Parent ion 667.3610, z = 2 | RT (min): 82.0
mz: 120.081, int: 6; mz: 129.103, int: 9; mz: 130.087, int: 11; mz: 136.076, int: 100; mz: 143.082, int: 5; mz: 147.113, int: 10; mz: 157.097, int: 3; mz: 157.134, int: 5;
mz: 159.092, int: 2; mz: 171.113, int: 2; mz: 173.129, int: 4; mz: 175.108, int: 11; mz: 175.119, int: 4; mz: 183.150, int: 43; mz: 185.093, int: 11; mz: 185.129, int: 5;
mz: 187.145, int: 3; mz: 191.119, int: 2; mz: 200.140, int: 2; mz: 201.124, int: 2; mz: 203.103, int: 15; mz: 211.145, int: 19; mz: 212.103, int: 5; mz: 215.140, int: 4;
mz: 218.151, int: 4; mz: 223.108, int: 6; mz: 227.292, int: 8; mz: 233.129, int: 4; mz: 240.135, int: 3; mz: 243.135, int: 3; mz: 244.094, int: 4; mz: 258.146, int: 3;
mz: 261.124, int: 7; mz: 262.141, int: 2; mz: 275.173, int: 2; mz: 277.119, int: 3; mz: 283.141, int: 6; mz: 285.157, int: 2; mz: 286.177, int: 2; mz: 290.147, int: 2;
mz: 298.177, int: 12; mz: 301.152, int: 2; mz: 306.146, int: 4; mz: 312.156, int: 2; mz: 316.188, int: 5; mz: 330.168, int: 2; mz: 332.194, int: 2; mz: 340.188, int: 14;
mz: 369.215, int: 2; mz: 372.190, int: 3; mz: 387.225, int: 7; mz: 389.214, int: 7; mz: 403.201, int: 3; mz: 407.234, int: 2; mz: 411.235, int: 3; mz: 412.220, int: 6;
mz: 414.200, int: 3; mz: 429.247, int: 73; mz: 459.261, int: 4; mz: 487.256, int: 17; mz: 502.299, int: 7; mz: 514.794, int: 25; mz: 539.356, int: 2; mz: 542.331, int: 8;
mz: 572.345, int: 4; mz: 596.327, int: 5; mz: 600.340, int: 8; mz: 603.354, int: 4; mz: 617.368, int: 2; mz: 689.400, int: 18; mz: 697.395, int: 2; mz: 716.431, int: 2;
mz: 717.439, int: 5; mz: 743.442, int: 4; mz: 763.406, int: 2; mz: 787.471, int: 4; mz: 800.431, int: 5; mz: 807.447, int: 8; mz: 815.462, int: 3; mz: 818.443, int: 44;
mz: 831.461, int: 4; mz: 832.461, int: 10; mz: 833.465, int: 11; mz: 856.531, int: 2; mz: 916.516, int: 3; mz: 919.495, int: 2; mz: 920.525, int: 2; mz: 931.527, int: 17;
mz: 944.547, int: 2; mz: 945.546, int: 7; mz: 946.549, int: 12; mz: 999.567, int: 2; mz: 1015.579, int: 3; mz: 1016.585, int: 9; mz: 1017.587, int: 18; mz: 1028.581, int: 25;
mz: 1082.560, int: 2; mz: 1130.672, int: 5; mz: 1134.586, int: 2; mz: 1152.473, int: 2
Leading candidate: AAYPIEFIPNAK (near certain)
PTMs: none
Formula: C64H96N14O17
Monoisotopic mass: 1332.7078 Da
Matched intensity: 64%
Bond coverage: 10 of 11
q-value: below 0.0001
Precursor neutral mass: 1332.707 Da
Peak annotations:
mz,ion
120.081,F immonium
129.103,y1-H2O
130.087,y1-NH3
136.076,Y immonium
143.082,b2
147.113,y1
183.150,int. PI-CO
200.140,y2-H2O
201.124,y2-NH3
211.145,int. PI
212.103,int. PN
215.140,int. IE-CO
218.151,y2
233.129,int. YP-CO
243.135,int. IE
261.124,int. YP
277.119,int. EF
283.141,int. PNA
306.146,b3
332.194,y3
340.188,int. PIE
403.201,b4
411.235,y4-H2O
412.220,y4-NH3
429.247,y4
487.256,int. PIEF
514.794,y9^2
542.331,y5
596.327,y10^2
600.340,int. PIEFI
689.400,y6
697.395,int. PIEFIP
800.431,y7-H2O
818.443,y7
931.527,y8
1028.581,y9

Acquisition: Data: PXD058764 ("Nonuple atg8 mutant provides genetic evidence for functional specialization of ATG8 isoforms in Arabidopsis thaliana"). Sample species: Arabidopsis thaliana. Conditions of this sample: strain: Col-0; material: seedlings, 7-day-old; extract: streptavidin pull-down of biotinylated proteins, on-bead trypsin digest. The digest was prepared with trypsin. MS instrument: Orbitrap Exploris 480 | fragmentation: HCD.